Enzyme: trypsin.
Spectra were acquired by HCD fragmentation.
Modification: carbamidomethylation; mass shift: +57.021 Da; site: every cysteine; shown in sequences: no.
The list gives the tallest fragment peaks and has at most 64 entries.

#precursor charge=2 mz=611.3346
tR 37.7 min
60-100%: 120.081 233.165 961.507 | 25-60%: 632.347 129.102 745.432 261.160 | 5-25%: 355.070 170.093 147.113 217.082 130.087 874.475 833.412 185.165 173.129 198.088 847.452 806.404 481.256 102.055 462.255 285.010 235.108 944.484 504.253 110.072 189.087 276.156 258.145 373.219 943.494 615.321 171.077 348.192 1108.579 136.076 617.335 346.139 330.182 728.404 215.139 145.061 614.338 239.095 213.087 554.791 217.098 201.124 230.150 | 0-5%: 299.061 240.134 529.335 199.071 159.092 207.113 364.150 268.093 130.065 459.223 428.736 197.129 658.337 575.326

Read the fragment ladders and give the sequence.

The neutral mass calculated from the precursor m/z 611.3346 and charge 2+ is 1220.655 Da.

The y-ion series, read from the C-terminus, with a start of 19.018 (water plus a proton):
y1 147.113: +128.095 = K
y(n) 575.326: +428.213 = a gap, not read here
y(n) 632.347: +57.021 = G
y(n) 745.432: +113.085 = L/I
y(n) 874.475: +129.043 = E
y(n) 961.507: +87.032 = S
y(n) 1108.579: +147.072 = F
How far from the last y ion to MH+? 113.08 = L/I

b series, read from the N-terminus, beginning at a proton (1.007):
b2 261.160: +260.153 = a gap consistent with F + L/I
b3 348.192: +87.032 = S

These steps get as far as LFSELG{428.213}K, leaving the gaps open. Each L may be isoleucine.

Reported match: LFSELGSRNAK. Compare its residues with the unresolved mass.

The gap of 428.213 is SRNA, calculated 428.213.
Whole peptide: calculated 1220.651 Da, measured 1220.655.

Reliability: 0.99
Peak identities: 102.055 is E immonium; 120.081 is F immonium; 129.102 is y1-18; 130.087 is y1-17; 145.061 is internal GS; 147.113 is y1; 189.087 is internal SE-28; 199.071 is internal SE-18; 201.124 is y2-17; 207.113 is internal FS-28; 217.082 is internal SE; 217.098 is internal FS-18; 233.165 is a2; 235.108 is internal FS; 240.134 is internal LGS-18; 258.145 is internal LGS; 261.160 is b2; 330.182 is b3-18; 346.139 is internal FSE-18; 348.192 is b3; 364.150 is internal FSE; 373.219 is y7^2; 428.736 is y8-18^2; 459.223 is b4-18; 481.256 is y9^2; 554.791 is y10^2; 575.326 is y5; 614.338 is y6-18; 615.321 is y6-17; 632.347 is y6; 728.404 is y7-17; 745.432 is y7; 874.475 is y8; 943.494 is y9-18; 944.484 is y9-17; 961.507 is y9; 1108.579 is y10